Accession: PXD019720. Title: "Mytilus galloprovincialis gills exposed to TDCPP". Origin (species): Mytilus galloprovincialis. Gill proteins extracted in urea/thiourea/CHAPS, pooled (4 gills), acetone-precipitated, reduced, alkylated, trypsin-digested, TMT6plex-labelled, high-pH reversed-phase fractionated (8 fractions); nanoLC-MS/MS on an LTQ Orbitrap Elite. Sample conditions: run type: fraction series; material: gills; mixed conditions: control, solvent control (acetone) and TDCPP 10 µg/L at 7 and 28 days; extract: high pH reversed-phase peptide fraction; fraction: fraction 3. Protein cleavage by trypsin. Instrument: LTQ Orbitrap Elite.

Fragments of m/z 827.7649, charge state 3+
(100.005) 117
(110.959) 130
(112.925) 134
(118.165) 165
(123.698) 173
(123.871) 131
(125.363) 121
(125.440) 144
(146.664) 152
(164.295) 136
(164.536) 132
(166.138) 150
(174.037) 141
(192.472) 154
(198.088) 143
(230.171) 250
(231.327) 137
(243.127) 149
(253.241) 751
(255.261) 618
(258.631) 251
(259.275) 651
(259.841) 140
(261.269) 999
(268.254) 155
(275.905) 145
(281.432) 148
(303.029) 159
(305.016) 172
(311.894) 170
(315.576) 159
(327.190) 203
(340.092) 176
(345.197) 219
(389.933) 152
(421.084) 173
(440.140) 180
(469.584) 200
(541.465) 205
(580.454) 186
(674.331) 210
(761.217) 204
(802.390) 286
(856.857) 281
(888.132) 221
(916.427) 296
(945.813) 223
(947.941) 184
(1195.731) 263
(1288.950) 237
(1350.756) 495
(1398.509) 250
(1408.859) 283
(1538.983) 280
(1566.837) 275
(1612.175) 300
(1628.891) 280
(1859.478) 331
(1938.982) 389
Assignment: [TMT6plex]-DSNQQNSQSAESQDK[TMT6plex]K[TMT6plex] [fairly high]
Modifications: a TMT 6/10/11-plex tag on the N-terminus, a TMT 6/10/11-plex tag on K15 and a TMT 6/10/11-plex tag on K16 | Molecular formula: C92[13C]12H172N27[15N]3O39 | Calculated monoisotopic mass: 2480.2712 Da | Bond coverage: 5 of 15 | Protein: Caprin-1 (MGAL_10B085998, A0A8B6D5B7) | Position in protein: 330-345 | Protein's organism: Mytilus galloprovincialis | Precursor neutral mass: 2480.273 Da | Residues whose order the peaks leave open: S2-Q4, S7-Q8, S9-K16
Fragment annotation: {"y8": 1350.756, "b1": 345.197, "b4": 674.331, "b5": 802.390, "b6": 916.427, "whole tag": 230.171}